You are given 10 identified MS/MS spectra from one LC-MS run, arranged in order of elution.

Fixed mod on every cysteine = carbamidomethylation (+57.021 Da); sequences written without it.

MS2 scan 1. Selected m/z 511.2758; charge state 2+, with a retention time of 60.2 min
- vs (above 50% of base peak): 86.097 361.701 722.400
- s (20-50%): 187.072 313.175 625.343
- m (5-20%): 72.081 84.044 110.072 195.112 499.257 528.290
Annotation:
ion	m/z
y4	528.290
y5 +P	625.343
y5(2+)	313.175
y6 +P	722.400
y6(2+)	361.701
b2 +EG	187.072
internal PP	195.112
imm(E-H2O)	84.044
imm(L/I)	86.097
Putative peptide: EGIPPPQQR
Confidence: 99%

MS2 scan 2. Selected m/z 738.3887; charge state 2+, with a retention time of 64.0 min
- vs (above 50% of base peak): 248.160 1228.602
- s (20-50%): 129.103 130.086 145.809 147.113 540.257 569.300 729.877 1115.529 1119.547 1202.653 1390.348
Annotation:
ion	m/z
y1 +K	147.113
y2 +T	248.160
y10	1119.547
b5	569.300
b10	1115.529
b11 +I	1228.602
y1-H2O	129.103
y1-NH3	130.086
parent-NH3(2+)	729.877
Putative peptide: SLRPDTENTTITK
Confidence: 90%

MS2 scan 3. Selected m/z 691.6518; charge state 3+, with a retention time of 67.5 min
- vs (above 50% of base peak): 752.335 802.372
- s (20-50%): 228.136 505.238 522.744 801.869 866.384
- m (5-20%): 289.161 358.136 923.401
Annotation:
ion	m/z
y2 +NR	289.161
y4 +SE	505.238
y9(2+)	522.744
y13(2+)	752.335
y14(2+) +V	801.869
y15(2+) +E	866.384
y16(2+) +N	923.401
b2 +IN	228.136
internal NNE	358.136
y14(2+) M+1	802.372
Putative peptide: INNEVAICDRPGNDSENR
Confidence: 90%

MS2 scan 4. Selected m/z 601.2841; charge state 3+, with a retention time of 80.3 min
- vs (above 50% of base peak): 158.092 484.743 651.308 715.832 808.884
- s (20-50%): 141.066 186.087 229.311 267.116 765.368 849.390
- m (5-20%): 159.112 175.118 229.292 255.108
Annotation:
ion	m/z
y1 +R	175.118
y7(2+)	484.743
y10(2+) +FAD	651.308
y11(2+) +E	715.832
y12(2+) +V	765.368
y13(2+) +S	808.884
b2 +NA	186.087
b3-H2O	255.108
a2	158.092
Putative peptide: NASVEFADAHDRWQR
Confidence: 90%

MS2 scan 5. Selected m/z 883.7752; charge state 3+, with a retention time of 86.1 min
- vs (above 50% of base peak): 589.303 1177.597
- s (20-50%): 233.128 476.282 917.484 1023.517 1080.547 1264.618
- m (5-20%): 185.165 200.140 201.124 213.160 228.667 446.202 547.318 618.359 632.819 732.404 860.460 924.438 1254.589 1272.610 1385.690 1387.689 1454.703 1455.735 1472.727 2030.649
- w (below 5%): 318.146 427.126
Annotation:
ion	m/z
y4	476.282
y5 +A	547.318
y6 +A	618.359
y7 +N	732.404
y8 +Q	860.460
y9 +G	917.484
y10 +Y	1080.547
y11 +P	1177.597
y11(2+)	589.303
y12(2+) +S	632.819
b2 +IV	213.160
b13	1272.610
b14 +L	1385.690
b15 +S	1472.727
b9-H2O	924.438
b10-H2O	1023.517
b13-H2O	1254.589
b15-H2O	1454.703
a2	185.165
internal VT	201.124
internal PYG	318.146
internal PYGQ	446.202
Putative peptide: IVTETHSSSVSSGLSPYGQNAASTIR
Confidence: 90%

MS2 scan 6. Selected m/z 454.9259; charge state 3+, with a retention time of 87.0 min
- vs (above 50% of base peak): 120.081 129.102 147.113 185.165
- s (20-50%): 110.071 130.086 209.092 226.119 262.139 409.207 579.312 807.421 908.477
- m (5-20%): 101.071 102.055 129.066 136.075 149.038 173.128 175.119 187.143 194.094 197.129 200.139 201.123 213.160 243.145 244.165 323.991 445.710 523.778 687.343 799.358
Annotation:
ion	m/z
y1 +K	147.113
y2 +D	262.139
y3 +F	409.207
y5 +GL	579.312
y7 +EV	807.421
y8 +T	908.477
b2 +VL	213.160
y1-H2O	129.102
y1-NH3	130.086
a2	185.165
internal NK	243.145
imm(E)	102.055
imm(F)	120.081
Putative peptide: VLNKTEVGLFDK
Confidence: 99%

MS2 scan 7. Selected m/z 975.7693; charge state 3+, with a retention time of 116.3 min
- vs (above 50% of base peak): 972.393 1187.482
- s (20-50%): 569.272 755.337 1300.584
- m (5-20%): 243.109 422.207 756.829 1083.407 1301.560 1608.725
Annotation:
ion	m/z
y4	422.207
y5 +F	569.272
y7 +GE	755.337
y9 +GC	972.393
y11 +SQ	1187.482
y12 +I	1300.584
b2 +QN	243.109
b13(2+)	756.829
b14-NH3	1608.725
Putative peptide: QNLPFHNCITDDGLISQGCGEFSGMK
Confidence: 90%

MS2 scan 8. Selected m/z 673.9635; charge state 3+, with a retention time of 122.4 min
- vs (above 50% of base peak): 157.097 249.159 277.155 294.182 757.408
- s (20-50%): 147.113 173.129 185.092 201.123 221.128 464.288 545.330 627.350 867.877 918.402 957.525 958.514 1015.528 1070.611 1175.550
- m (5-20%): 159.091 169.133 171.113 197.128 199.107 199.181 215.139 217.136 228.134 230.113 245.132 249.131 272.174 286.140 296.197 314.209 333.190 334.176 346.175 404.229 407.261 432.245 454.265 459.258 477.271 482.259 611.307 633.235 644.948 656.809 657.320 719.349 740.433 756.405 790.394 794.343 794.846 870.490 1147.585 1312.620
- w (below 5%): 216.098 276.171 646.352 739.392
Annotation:
ion	m/z
y1 +K	147.113
y2 +F	294.182
y3 +L	407.261
y4 +G	464.288
y5 +Y	627.350
y6 +L	740.433
y8 +SM	958.514
y9 +G	1015.528
y10 +C	1175.550
y11 +H	1312.620
y11(2+)	656.809
y13(2+) +CD	794.343
y14(2+) +F	867.877
y15(2+) +T	918.402
b2 +SP	185.092
b3 +T	286.140
y2-H2O	276.171
y2-NH3	277.155
a2	157.097
internal GL	171.113
internal PT	199.107
internal ML-CO	217.136
internal ML	245.132
internal LYG	334.176
internal PTF	346.175
y13(2+) M+1	794.846
Putative peptide: SPTFCDHCGSMLYGLFK
Confidence: 99%

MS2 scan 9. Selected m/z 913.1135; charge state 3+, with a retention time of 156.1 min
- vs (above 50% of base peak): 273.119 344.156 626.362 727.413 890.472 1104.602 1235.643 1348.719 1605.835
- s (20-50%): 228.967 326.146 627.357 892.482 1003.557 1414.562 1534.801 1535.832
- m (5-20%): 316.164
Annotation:
ion	m/z
y5	626.362
y6 +T	727.413
y7 +Y	890.472
y8 +L	1003.557
y9 +T	1104.602
y10 +M	1235.643
y11 +I	1348.719
y12 +W	1534.801
y13 +A	1605.835
b3 +SAN	273.119
b4 +A	344.156
b4-H2O	326.146
Putative peptide: SANALNNCGMVAWIMTLYTPEKPR
Confidence: 90%

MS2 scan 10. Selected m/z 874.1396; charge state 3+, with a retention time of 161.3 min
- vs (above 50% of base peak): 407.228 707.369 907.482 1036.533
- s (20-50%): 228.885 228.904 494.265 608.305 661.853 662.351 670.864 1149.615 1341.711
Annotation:
ion	m/z
y3 +PYK	407.228
y4 +S	494.265
y5 +N	608.305
y6 +V	707.369
y8 +SI	907.482
y9 +E	1036.533
y10 +L	1149.615
b13-NH3	1341.711
Putative peptide: IGTIQDNIISTTTLLESIVNSPYK
Confidence: 90%

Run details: Sampled organism(s): Caenorhabditis elegans. Experimental condition: material: whole animals, neuronal proteins labelled by TurboID; genotype: pkc-1(nj3) loss of function; pan-neuronal TurboID; time: young adult; extract: streptavidin-enriched proteins, total peptides. Protein digestion was performed with trypsin. Mass spectrometer Q Exactive HF, fragmentation HCD.